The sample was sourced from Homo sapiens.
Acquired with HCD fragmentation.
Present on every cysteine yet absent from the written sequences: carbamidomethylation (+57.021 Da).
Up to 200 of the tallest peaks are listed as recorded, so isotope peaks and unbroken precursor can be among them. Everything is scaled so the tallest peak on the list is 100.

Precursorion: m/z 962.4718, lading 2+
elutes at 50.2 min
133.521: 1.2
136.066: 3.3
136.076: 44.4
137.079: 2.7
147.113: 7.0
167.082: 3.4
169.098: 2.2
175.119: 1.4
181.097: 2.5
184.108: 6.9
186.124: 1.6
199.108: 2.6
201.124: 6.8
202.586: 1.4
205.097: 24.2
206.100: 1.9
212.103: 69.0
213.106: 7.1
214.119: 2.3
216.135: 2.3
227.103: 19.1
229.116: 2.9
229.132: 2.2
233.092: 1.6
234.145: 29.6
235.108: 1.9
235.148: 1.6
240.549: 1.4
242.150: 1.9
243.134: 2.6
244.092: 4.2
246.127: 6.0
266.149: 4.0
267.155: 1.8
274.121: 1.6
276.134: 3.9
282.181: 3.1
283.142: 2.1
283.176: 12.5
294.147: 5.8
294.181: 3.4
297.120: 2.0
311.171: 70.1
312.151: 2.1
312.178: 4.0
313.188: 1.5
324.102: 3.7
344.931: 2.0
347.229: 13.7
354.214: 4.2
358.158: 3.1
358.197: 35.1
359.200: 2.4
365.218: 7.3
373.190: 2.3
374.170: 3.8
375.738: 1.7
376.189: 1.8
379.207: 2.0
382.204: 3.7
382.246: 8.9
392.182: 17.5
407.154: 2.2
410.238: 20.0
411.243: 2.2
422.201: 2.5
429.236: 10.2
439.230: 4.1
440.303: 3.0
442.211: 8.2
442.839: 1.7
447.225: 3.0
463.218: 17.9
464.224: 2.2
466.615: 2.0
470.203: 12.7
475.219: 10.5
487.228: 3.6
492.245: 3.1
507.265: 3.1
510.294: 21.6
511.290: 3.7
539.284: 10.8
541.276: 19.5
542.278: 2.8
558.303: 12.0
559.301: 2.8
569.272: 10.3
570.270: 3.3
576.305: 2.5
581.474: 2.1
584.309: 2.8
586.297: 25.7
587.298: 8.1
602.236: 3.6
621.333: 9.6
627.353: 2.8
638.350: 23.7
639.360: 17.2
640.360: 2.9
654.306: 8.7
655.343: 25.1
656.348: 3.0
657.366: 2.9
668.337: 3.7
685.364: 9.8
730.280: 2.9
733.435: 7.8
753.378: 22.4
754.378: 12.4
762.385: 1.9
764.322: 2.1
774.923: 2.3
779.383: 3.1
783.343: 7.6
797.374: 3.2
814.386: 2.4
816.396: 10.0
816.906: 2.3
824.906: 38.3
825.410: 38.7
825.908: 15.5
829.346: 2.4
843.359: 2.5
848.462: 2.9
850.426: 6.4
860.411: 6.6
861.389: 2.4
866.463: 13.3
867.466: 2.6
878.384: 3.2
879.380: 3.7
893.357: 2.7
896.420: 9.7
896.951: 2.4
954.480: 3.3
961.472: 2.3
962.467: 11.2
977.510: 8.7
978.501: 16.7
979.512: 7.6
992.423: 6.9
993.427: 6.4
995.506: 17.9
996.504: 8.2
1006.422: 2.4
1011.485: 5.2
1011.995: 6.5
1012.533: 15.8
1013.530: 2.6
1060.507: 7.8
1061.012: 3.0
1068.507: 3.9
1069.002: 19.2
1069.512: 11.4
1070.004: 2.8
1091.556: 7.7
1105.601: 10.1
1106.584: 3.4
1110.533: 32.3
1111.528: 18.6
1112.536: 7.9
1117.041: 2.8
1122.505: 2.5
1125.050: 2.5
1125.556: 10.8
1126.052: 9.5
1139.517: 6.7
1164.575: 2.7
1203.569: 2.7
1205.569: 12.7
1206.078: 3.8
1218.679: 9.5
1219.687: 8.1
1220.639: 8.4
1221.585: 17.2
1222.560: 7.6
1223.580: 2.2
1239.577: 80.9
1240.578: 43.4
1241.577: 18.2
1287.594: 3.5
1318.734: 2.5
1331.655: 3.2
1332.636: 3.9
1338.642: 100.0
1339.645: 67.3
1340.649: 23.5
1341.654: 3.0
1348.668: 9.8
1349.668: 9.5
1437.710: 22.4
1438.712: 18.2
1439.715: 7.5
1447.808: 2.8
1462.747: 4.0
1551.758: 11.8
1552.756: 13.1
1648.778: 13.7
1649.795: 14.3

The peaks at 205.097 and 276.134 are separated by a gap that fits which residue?
Peak-to-peak difference 71.037; matches alanine (A), residue mass 71.037.

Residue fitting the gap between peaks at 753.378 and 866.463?
Gap: 113.085 | Match: leucine or isoleucine (L/I) | Residue mass: 113.084

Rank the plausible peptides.
1. FGAPNVVEDEIDQYLSK (prob. 0.99)

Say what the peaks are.
- 147.113: y1 +K
- 234.145: y2 +S
- 347.229: y3 +L
- 510.294: y4 +Y
- 638.350: y5 +Q
- 753.378: y6 +D
- 866.463: y7 +I
- 995.506: y8 +E
- 1110.533: y9 +D
- 1239.577: y10 +E
- 1338.642: y11 +V
- 1437.710: y12 +V
- 1551.758: y13 +N
- 824.906: y14^2 +P
- 205.097: b2 +FG
- 276.134: b3 +A
- 373.190: b4 +P
- 487.228: b5 +N
- 586.297: b6 +V
- 685.364: b7 +V
- 216.135: y2-18
- 848.462: y7-18
- 1222.560: y10-17
- 816.396: y14-17^2
- 470.203: b5-17
- 569.272: b6-17
- 668.337: b7-17
- 797.374: b8-17
- 558.303: a6
- 962.467: p^2
- 169.098: internal-AP
- 184.108: internal-PN-28
- 186.124: internal-NV-28
- 201.124: internal-LS
- 212.103: internal-PN
- 214.119: internal-NV
- 229.116: internal-VE
- 243.134: internal-EI
- 244.092: internal-DQ
- 283.142: internal-APN
- 311.171: internal-PNV
- 313.188: internal-NVV
- 407.154: internal-DQY
- 410.238: internal-PNVV
- 492.245: internal-QYLS
- 539.284: internal-PNVVE
- 654.306: internal-PNVVED
- 136.076: imm(Y)
- 137.079: imm(Y) 13C
- 206.100: b2 13C
- 213.106: internal-PN 13C
- 235.148: y2 13C
- 411.243: internal-PNVV 13C
- 559.301: a6 13C
- 587.298: b6 13C
- 754.378: y6 13C
- 825.410: y14^2 13C
- 825.908: y14^2 13C2
- 867.466: y7 13C
- 996.504: y8 13C
- 1111.528: y9 13C
- 1112.536: y9 13C2
- 1240.578: y10 13C
- 1241.577: y10 13C2
- 1339.645: y11 13C
- 1340.649: y11 13C2
- 1341.654: y11 13C3
- 1438.712: y12 13C
- 1439.715: y12 13C2
- 1552.756: y13 13C

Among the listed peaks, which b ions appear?
b2, b3, b4, b5, b6 and b7.

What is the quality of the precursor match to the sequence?
The calculated m/z is 962.4704, so the error is +1.5 ppm.

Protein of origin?
Nuclear protein localization protein 4 homolog (NPLOC4, Q8TAT6), residues 100 to 116.